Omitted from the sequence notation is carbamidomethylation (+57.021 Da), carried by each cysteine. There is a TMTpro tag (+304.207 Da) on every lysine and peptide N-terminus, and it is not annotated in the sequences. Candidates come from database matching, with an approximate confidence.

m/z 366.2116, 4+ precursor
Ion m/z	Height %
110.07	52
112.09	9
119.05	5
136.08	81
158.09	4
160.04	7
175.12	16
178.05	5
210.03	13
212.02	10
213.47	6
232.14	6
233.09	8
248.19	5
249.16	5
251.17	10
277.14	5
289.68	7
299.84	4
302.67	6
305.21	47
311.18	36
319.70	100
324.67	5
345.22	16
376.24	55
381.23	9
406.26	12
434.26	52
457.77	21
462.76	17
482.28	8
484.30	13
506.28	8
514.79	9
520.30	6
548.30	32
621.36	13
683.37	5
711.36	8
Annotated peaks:
- y1, 175.12
- y2, 232.14
- y3, 345.22
- y4++, 251.17
- y5++, 319.70
- y5+++, 213.47
- y6++, 376.24
- y7++, 457.77
- y8++, 514.79
- b1, 434.26
- b2, 548.30
- b3, 711.36
- y1-NH3, 158.09
- y4-NH3, 484.30
- y5-NH3, 621.36
- y5-NH3++, 311.18
- y8-NH3++, 506.28
- a1, 406.26
- a2, 520.30
- a3, 683.37
- immonium H, 110.07
- immonium R-NH3, 112.09
- immonium Y, 136.08
- intact tag, 305.21
Best hit: ENYIHRIGR
Confidence: 99%
Modified residues: only the fixed ones; Chemical formula: C58[13C]7H105N19[15N]2O17; Calculated monoisotopic mass: 1460.8173 Da; Precursor error: +0.0 ppm; Explained intensity: 84%; Cleavages seen: 8 of 8; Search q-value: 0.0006; Neutral mass: 1460.817 Da

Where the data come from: Species in the dataset: Acyrthosiphon pisum and Mus musculus. Experimental condition: material: tissue membrane protein fraction (pooled TMT mix of six tissues); tmt channels: kidney, heart, brain, liver, brown adipose tissue, white adipose tissue (2 replicates each), tissue mixture; extract: SDC-ACE enriched de-palmitoylated peptides; method: TMTpro labelling, high pH RP fractionation, Orbitrap Exploris 480, HCD; fraction: high pH fraction 04. Enzyme: trypsin. Fragmentation technique: HCD.